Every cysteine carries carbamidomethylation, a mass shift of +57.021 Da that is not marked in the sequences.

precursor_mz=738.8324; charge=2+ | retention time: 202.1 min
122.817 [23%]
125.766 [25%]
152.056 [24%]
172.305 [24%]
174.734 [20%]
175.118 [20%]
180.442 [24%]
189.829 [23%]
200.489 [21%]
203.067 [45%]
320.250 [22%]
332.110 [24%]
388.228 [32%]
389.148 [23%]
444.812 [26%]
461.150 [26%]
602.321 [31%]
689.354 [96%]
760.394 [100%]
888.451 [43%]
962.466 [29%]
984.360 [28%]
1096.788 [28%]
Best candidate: SDEEQQASDVVNR (99%)
Modifications: none; Formula: C57H93N19O27; Theoretical neutral mass: 1475.6488 Da; Mass error: +1.0 ppm; Observed mass: 1475.650 Da
Assignments: 760.39 is y(7); 689.35 is y(6); 203.07 is b(2); 888.45 is y(8); 388.23 is y(3); 602.32 is y(5); 461.15 is b(4); 332.11 is b(3); 175.12 is y(1)

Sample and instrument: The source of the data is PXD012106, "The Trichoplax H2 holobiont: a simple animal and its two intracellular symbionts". Organism(s): Trichoplax sp. H2. The sample: material: whole animals. Digestion protease: trypsin. Peptides were fragmented with HCD and the spectra were recorded on Q Exactive.